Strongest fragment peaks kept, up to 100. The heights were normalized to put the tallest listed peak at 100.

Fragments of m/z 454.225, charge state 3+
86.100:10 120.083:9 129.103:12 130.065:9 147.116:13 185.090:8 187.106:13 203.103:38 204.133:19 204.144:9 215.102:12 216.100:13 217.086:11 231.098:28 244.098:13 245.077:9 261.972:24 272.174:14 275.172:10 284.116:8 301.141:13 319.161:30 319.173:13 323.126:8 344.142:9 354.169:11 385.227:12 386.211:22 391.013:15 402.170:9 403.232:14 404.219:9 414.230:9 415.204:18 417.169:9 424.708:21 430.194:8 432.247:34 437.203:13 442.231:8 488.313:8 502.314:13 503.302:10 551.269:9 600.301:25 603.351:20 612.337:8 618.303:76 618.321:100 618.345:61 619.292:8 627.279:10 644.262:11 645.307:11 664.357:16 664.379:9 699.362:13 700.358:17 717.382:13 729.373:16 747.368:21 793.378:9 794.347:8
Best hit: VDEGGWNTVQGAK
Match confidence: probable
Not ruled out: none found
Intensity explained: 16%; Bond coverage: 7 of 12; Source protein: Eukaryotic translation initiation factor 4 gamma 3 (EIF4G3, O43432); Residues the ladder does not order: V1-D2, G4-W6, T8-V9, G11-A12
Fragment ions: 129.10: y(1)-H2O, 147.12: y(1), 187.11: a(2), 215.10: b(2), 275.17: y(3), 344.14: b(3), 386.21: y(4)-NH3, 403.23: y(4), 603.35: y(6), 644.26: b(6), 700.36: y(7)-NH3, 717.38: y(7)

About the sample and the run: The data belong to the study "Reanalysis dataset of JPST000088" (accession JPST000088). Sample origin: Homo sapiens. Peptides were produced with trypsin as the protease. These spectra were measured on TripleTOF 5600.